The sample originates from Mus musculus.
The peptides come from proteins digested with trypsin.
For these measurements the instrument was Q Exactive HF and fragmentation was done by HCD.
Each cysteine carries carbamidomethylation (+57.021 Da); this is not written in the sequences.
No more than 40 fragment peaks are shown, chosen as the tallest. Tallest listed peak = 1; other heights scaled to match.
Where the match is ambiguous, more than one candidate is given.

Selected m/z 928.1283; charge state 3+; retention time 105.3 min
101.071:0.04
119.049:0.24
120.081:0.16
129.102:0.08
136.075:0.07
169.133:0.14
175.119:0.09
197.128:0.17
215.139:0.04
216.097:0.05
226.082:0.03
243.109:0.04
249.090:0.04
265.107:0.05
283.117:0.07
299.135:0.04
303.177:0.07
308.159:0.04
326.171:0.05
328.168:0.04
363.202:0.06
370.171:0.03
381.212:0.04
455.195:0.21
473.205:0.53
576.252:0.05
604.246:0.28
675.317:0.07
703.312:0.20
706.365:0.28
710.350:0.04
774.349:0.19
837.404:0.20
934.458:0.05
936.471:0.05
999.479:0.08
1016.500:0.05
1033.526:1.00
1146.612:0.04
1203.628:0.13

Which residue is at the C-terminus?
R (arginine).

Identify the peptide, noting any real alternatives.
1) [Gln->pyro-Glu]-QLTM[Oxidation]MVAFTTITNQGLPVMPTFWR: 98%

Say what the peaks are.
[(101.071, "imm Q"), (120.081, "imm F"), (175.119, "y1+"), (197.128, "a2+"), (215.139, "internal LT"), (216.097, "internal TN"), (243.109, "internal NQ"), (249.090, "internal TM[Oxidation]"), (308.159, "b3-H2O+"), (326.171, "b3+"), (328.168, "internal PVM"), (455.195, "b4-H2O+"), (473.205, "b4+"), (576.252, "a5+"), (604.246, "b5+"), (675.317, "a6+"), (703.312, "b6+"), (706.365, "y5+"), (710.350, "b7-CH4SO+"), (774.349, "b7+"), (837.404, "y6+"), (936.471, "y7+"), (1016.500, "y8-NH3+"), (1033.526, "y8+"), (1146.612, "y9+"), (1203.628, "y10+")]

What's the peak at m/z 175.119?
The ion y1+ accounts for m/z 175.119: the last residue (R), charge 1+.

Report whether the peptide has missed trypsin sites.
Missed sites: 0.